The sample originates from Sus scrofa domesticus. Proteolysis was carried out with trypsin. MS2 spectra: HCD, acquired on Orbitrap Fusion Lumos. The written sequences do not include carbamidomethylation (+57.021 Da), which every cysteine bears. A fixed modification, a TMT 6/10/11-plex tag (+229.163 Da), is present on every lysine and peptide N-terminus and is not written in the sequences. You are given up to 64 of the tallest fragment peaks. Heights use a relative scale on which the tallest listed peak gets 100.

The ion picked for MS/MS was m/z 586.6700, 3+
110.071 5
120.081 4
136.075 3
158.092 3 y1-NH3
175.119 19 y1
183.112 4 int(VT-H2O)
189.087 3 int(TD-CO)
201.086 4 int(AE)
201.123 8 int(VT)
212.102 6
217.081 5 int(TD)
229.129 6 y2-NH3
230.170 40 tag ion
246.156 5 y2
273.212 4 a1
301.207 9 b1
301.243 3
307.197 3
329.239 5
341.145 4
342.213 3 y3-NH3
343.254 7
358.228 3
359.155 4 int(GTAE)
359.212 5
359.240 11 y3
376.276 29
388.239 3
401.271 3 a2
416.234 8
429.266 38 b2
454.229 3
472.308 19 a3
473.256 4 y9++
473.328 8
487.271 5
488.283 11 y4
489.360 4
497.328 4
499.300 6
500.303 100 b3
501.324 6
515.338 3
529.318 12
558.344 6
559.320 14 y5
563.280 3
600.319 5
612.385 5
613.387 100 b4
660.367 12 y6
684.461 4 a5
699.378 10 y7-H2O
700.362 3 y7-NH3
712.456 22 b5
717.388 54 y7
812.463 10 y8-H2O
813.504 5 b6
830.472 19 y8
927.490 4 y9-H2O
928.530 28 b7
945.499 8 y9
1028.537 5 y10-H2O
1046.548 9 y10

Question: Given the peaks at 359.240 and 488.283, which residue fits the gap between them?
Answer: Measured gap 129.043 versus residue mass 129.043: a match to glutamate (E).

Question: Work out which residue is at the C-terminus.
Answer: It is arginine (R).

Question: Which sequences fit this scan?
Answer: AQALVTDLGTAELAR
Estimated probability: 99%

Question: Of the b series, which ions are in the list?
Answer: b1, b2, b3, b4, b5, b6 and b7.

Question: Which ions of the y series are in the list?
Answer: y1, y2, y3, y4, y5, y6, y7, y8, y9 and y10.

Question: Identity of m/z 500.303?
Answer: The peak at m/z 500.303 is b3: the first 3 residues (AQA), charge 1+.

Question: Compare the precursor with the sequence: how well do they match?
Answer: The calculated m/z equals 586.6701; accordingly, the error equals -0.2 ppm.